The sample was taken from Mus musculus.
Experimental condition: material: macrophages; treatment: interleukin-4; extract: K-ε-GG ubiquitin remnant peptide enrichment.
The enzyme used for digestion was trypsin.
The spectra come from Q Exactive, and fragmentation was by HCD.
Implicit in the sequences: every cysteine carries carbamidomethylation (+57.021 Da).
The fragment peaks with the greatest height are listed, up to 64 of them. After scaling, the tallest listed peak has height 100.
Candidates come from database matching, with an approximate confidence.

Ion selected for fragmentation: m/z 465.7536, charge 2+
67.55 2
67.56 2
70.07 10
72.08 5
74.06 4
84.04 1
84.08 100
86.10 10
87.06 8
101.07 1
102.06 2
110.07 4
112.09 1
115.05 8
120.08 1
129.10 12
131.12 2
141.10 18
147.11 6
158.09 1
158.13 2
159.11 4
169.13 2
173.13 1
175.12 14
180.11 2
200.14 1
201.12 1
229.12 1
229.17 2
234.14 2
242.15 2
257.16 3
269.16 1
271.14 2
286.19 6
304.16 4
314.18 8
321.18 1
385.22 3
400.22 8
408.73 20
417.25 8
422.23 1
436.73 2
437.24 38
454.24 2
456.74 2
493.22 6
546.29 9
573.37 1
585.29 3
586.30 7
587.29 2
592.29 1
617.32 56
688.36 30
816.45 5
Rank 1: K(+114.04)AAELER
Confidence: 99%
Other candidates: -
Molecular formula: C38H67N13O14 | Calculated mass: 929.4930 Da | Share of listed intensity explained: 35% | Bond coverage: 6 of 6 | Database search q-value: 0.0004 | Taxon: Mus musculus | Observed mass: 929.493 Da
Fragment ions: y1 +R = 175.12, y2 +E = 304.16, y3 +L = 417.25, y4 +E = 546.29, y5 +A = 617.32, y6 +A = 688.36, b2 +K(+114.04)A = 314.18, b3 +A = 385.22, y1-NH3 = 158.09, y3-NH3 = 400.22, a2 = 286.19, prec-H2O^2 = 456.74, Imm-E-H2O = 84.04, Imm-L/I = 86.10, Imm-E = 102.06, Imm-R-NH3 = 112.09